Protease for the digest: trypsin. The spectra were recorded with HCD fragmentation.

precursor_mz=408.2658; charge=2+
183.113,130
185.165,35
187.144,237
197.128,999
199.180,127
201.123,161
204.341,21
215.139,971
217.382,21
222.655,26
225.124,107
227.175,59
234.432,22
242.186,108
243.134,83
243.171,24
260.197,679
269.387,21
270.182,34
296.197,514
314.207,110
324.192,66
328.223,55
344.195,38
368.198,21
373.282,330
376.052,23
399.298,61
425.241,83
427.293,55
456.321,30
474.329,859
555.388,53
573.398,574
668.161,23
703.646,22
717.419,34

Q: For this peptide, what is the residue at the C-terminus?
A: Lysine (K)

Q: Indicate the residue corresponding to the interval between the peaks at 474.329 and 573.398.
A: The residue mass of valine (V) is 99.068, which matches the gap of 99.069.

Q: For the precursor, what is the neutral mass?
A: 814.517 Da, found by subtracting 1.00728 from the m/z and multiplying the difference by 2.

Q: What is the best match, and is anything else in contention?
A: EIVTLLK
Confidence in the match: 99%

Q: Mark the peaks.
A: 215.139 (a2) | 474.329 (y4) | 260.197 (y2) | 573.398 (y5) | 373.282 (y3) | 201.123 (int. VT) | 183.113 (int. VT-H2O) | 199.180 (int. LL-CO) | 314.207 (a3) | 242.186 (y2-H2O) | 225.124 (b2-H2O) | 243.134 (b2) | 425.241 (b4-H2O) | 324.192 (b3-H2O) | 227.175 (int. LL) | 427.293 (int. IVTL) | 328.223 (int. TLL) | 555.388 (y5-H2O) | 456.321 (y4-H2O) | 243.171 (y2-NH3)